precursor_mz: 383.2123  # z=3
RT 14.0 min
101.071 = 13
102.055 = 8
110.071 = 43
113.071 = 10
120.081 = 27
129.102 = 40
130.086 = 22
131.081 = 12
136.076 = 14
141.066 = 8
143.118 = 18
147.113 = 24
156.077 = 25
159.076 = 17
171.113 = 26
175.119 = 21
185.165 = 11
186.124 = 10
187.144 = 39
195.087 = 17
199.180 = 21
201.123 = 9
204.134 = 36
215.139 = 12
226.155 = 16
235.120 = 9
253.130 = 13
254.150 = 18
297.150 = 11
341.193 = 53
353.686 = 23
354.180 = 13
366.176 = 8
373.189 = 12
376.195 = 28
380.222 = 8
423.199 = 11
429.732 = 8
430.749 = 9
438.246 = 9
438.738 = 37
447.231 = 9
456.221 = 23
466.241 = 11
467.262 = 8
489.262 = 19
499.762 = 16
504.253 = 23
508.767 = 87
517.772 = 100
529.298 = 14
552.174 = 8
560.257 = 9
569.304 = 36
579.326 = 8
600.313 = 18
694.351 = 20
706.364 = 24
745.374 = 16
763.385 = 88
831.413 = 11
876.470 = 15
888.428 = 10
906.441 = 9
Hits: {"IGTIGHIDHGK": "confident, 99%"}
Modified residues: none
Calculated mass: 1146.6146 Da
Precursor error: +0.4 ppm
Matched intensity: 67%
Backbone bonds with an ion: 10 of 10
Measured neutral mass: 1146.615 Da
Residues the ladder does not order: none
Ion assignments:
* 517.772 = y10++
* 763.385 = y7
* 508.767 = y10-H2O++
* 341.193 = y3
* 110.071 = Imm-H
* 129.102 = y1-H2O
* 187.144 = TI-CO internal
* 438.738 = y8++
* 569.304 = y5
* 204.134 = y2
* 171.113 = b2
* 706.364 = y6
* 147.113 = y1
* 456.221 = y4
* 353.686 = y6++
* 130.086 = y1-NH3
* 489.262 = y9++
* 143.118 = a2
* 254.150 = b3-H2O
* 195.087 = GH internal
* 159.076 = GT internal
* 745.374 = y7-H2O
* 876.470 = y8
* 373.189 = y7-H2O++
* 215.139 = TI internal
* 131.081 = GT-CO internal
* 423.199 = GHID internal
* 186.124 = y2-H2O
* 366.176 = HID internal
* 429.732 = y8-H2O++
* 141.066 = GT-H2O internal
* 579.326 = b6

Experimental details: Cleavage enzyme: trypsin. How were the spectra acquired? On Orbitrap Exploris 480, using HCD.